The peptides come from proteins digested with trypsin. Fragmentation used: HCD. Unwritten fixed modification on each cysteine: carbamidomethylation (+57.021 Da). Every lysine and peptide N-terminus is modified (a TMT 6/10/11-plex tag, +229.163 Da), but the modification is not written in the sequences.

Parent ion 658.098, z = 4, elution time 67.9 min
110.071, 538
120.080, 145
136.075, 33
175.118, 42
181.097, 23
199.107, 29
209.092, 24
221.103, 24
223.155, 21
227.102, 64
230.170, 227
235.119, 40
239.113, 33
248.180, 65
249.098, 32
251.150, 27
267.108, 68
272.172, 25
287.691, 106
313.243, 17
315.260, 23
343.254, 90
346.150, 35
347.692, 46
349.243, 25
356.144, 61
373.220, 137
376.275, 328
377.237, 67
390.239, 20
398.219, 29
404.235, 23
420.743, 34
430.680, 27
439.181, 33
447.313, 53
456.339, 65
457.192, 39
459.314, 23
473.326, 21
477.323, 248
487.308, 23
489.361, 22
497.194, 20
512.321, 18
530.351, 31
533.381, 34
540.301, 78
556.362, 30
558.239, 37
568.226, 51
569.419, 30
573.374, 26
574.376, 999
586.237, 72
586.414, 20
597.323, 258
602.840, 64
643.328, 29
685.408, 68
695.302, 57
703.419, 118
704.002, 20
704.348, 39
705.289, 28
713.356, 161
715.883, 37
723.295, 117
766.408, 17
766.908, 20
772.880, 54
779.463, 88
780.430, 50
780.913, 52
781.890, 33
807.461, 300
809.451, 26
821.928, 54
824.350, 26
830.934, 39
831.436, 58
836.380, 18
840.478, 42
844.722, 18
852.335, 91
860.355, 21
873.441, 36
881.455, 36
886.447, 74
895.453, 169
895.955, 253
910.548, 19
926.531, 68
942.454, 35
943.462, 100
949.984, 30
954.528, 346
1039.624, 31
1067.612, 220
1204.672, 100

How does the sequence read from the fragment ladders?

Precursor (4+) at m/z 658.098: neutral mass 2628.363 Da.

With water plus a proton (19.018) as the starting point, the y ladder from the C-terminus reads:
y1 376.275: +357.257 = K(+229.16)
y2 477.323: +101.048 = T
y3 574.376: +97.053 = P
y4 703.419: +129.043 = E
y5 840.478: +137.059 = H
Step from the final y ion to the whole peptide (MH+): 1788.89 = unidentified residues

We read the b series from the N-terminus, starting from a proton (1.007):
b1 377.237: +376.230 = F with the terminal +229.16
b2 540.301: +163.064 = Y
b3 597.323: +57.022 = G
b5 807.461: +210.138 = tentatively L/I + P, order unknown
b6 954.528: +147.067 = F
b7 1067.612: +113.084 = L/I
b8 1204.672: +137.060 = H

From b 1204.672, y 840.478 and the neutral mass: 585.23 = unidentified residues

Result: FYG{210.138}FLH{585.23}HEPTK, incomplete where a mass is shown. Each L may be isoleucine.

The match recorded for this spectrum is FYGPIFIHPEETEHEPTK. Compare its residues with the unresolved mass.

PI weighs 210.137, for the gap of 210.138.
PEETE weighs 585.228, for the gap of 585.23.
Whole peptide: calculated 2628.363 Da, measured 2628.363.

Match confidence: high
Identified fragments: 574.376: y3, 110.071: immonium H, 954.528: b6, 376.275: y1, 807.461: b5, 597.323: b3, 895.955: b13^2 isotope, 477.323: y2, 230.170: whole tag, 1067.612: b7, 895.453: b13^2, 713.356: y10^2, 120.080: immonium F, 703.419: y4, 723.295: internal-PEETEH, 287.691: y3^2, 1204.672: b8, 779.463: a5, 540.301: b2, 886.447: b13-H2O^2, 586.237: internal-PEETE, 267.108: internal-EH, 926.531: a6, 685.408: y4-H2O, 377.237: b1, 227.102: internal-PE, 602.840: b8^2, 356.144: internal-PEE, 831.436: b12^2 isotope, 772.880: y11-H2O^2, 821.928: b12-H2O^2, 840.478: y5, 235.119: internal-HP, 704.348: y10-H2O^2, 830.934: b12^2, 457.192: internal-PEET, 715.883: b10^2, 420.743: y5^2, 239.113: internal-EH-CO, 136.075: immonium Y, 781.890: y11^2, 249.098: internal-EH-H2O, 1039.624: a7, 556.362: y3-H2O, 398.219: internal-FIH, 199.107: internal-PT, 251.150: internal-IH, 349.243: a1, 209.092: internal-PE-H2O, 181.097: internal-PT-H2O, 459.314: y2-H2O, 223.155: internal-IH-CO